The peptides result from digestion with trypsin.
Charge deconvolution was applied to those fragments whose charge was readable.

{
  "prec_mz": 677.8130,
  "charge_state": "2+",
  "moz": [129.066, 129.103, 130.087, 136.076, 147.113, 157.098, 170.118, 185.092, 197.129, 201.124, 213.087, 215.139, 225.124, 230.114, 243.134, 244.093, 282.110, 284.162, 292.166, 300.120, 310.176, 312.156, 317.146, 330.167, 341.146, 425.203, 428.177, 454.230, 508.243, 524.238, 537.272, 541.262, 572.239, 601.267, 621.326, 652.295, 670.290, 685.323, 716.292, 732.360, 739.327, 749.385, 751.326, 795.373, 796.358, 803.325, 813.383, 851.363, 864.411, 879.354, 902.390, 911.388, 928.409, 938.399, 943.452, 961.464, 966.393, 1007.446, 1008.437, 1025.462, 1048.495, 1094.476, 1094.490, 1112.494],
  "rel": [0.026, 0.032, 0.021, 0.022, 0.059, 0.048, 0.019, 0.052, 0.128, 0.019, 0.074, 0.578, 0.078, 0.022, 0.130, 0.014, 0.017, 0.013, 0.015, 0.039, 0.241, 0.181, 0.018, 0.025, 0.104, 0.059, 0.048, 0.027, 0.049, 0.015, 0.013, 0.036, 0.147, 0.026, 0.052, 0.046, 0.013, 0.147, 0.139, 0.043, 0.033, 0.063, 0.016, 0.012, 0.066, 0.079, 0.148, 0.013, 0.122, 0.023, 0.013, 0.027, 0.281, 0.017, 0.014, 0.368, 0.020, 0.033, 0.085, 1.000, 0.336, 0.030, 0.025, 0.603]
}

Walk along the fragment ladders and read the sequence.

Given a precursor m/z of 677.8130 and a charge of 2+, the neutral mass equals 1353.611 Da.

y series, C-terminal residue first, counted from water plus a proton (19.018):
y1 147.113: +128.095 = K
y2 310.176: +163.063 = Y
y3 425.203: +115.027 = D
y4 572.239: +147.036 = M(+15.99)
y5 685.323: +113.084 = L/I
y6 813.383: +128.060 = Q
y7 928.409: +115.026 = D
y8 1025.462: +97.053 = P
y9 1112.494: +87.032 = S
From the final y ion to the full peptide (MH+): 242.12 = tentatively E + L/I, or K + N, order unknown

The b series is read from the N-terminus and starts from a proton (1.007):
b2 243.134: +242.127 = tentatively E + L/I, or K + N, order unknown
b3 330.167: +87.033 = S

Result: <242.127>SPDQLM[+15.9949]DYK, incomplete where a mass is shown. L is written for L/I.

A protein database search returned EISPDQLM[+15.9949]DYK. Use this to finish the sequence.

EI accounts for the 242.127 gap (calc. 242.127).
The peptide's calculated mass is 1353.612 Da.

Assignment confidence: 99%
Peaks accounted for:
y1-H2O: 129.103
y1-NH3: 130.087
Imm-Y: 136.076
y1: 147.113
internal SP-CO: 157.098
internal SP: 185.092
internal IS: 201.124
internal PD: 213.087
a2: 215.139
b2-H2O: 225.124
b2: 243.134
internal DQ: 244.093
internal SPD-H2O: 282.110
y2-H2O: 292.166
internal SPD: 300.120
y2: 310.176
b3-H2O: 312.156
b3: 330.167
internal PDQ: 341.146
y3: 425.203
internal SPDQ: 428.177
internal PDQL: 454.230
y4-CH4SO: 508.243
b5-H2O: 524.238
y4: 572.239
internal PDQLM[+15.9949]: 601.267
y5-CH4SO: 621.326
b6-H2O: 652.295
y5: 685.323
internal PDQLM[+15.9949]D: 716.292
y6-CH4SO: 749.385
y6-H2O: 795.373
y6-NH3: 796.358
y6: 813.383
y7-CH4SO: 864.411
y7-NH3: 911.388
y7: 928.409
y8-CH4SO: 961.464
y8-H2O: 1007.446
y8-NH3: 1008.437
y8: 1025.462
y9-CH4SO: 1048.495
y9-H2O: 1094.476
y9: 1112.494